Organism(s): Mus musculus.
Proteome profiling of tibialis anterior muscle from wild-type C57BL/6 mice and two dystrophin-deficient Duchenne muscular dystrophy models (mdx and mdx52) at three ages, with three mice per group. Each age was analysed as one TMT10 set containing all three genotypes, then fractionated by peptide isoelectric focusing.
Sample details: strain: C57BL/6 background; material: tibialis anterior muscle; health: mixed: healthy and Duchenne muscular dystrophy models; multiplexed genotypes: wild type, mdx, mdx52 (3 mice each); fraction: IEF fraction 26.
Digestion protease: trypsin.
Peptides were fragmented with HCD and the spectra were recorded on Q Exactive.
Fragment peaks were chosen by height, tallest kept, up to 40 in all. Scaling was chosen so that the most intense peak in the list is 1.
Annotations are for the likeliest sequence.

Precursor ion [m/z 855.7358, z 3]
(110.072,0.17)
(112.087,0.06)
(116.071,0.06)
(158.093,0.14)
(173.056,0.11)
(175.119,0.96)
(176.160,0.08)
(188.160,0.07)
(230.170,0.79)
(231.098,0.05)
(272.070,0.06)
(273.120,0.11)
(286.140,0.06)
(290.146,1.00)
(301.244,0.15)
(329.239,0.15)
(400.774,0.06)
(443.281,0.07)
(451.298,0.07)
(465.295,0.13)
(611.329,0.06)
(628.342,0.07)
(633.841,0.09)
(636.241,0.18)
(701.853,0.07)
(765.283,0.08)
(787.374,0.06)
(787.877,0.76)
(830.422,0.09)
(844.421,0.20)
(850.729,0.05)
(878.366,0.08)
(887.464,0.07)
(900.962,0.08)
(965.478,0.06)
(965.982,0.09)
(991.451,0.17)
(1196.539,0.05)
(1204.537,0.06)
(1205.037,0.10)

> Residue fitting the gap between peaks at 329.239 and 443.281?
They sit 114.042 apart, and that matches asparagine (N) (residue mass 114.043).

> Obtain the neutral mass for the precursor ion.
2564.186 Da; that is (m/z − 1.00728) times 3.

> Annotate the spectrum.
175.12 y1+
290.15 y2+
636.24 y5+
765.28 y6+
878.37 y7+
991.45 y8+
329.24 b1+
443.28 b2+
400.77 b3++
465.30 b4++
701.85 b7++
787.88 b9++
844.42 b10++
900.96 b11++
965.48 b12++
158.09 y1-NH3+
273.12 y2-NH3+
301.24 a1+
173.06 int GD
286.14 int GDL
110.07 immonium H
112.09 immonium R-NH3
230.17 cleaved tag
965.98 b12++ isotope

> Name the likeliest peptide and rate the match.
[TMT6plex]-VNK[TMT6plex]EC[Carbamidomethyl]C[Carbamidomethyl]H[Oxidation]GDLLEC[Carbamidomethyl]ADDR (0.90)

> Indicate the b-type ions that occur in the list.
b1, b2, b3, b4, b7, b9, b10, b11 and b12.

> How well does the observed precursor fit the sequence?
The expected m/z is 855.7347, making the error +1.3 ppm.

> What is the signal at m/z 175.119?
The identity of the m/z 175.119 peak is y1+: the last residue (R), charge 1+.

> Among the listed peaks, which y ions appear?
y1, y2, y5, y6, y7 and y8.